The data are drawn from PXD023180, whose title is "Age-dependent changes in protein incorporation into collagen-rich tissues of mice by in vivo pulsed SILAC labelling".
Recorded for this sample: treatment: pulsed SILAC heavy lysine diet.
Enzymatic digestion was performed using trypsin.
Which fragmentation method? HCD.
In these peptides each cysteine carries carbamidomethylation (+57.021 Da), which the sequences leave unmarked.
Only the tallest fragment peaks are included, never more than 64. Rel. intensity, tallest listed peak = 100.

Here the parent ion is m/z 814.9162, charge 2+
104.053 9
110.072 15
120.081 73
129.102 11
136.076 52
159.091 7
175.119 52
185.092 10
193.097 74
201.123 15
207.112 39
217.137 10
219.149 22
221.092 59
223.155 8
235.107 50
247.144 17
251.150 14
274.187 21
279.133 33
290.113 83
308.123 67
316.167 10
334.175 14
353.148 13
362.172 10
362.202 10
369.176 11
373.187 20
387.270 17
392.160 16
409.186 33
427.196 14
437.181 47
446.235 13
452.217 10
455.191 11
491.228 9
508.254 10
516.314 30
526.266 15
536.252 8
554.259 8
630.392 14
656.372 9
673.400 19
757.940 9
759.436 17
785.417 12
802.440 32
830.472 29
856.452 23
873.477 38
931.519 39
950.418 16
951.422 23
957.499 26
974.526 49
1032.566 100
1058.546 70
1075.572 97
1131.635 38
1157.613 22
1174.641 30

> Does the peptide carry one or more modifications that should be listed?
Modified: yes (citrullination on R10).

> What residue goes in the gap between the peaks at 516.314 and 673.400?
The gap equals 157.086 and corresponds to arginine (R) with citrullination, which has a residue mass of 157.085.

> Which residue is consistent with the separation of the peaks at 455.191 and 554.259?
The observed gap, 99.068, agrees with the residue mass of valine (V), 99.068.

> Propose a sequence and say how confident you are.
* GYSFVTTAER(cit)EIVR (90%)

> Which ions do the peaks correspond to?
175.119 is y(1), 274.187 is y(2), 387.270 is y(3), 516.314 is y(4), 673.400 is y(5), 802.440 is y(6), 873.477 is y(7), 974.526 is y(8), 1075.572 is y(9), 1174.641 is y(10), 221.092 is b(2), 308.123 is b(3), 455.191 is b(4), 554.259 is b(5), 656.372 is y(5)-NH3, 785.417 is y(6)-NH3, 856.452 is y(7)-NH3, 957.499 is y(8)-NH3, 1058.546 is y(9)-NH3, 1157.613 is y(10)-NH3, 290.113 is b(3)-H2O, 437.181 is b(4)-H2O, 536.252 is b(5)-H2O, 193.097 is a(2), 427.196 is a(4), 526.266 is a(5), 201.123 is internal VT, 207.112 is internal SF-CO, 219.149 is internal FV-CO, 235.107 is internal SF, 247.144 is internal FV, 316.167 is internal SFV-H2O, 334.175 is internal SFV, 120.081 is immonium F, 136.076 is immonium Y

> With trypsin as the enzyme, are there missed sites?
It has none.

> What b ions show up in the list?
b2, b3, b4 and b5.

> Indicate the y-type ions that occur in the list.
y1, y2, y3, y4, y5, y6, y7, y8, y9 and y10.

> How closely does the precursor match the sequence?
We calculate m/z 814.9176, so the error is -1.7 ppm.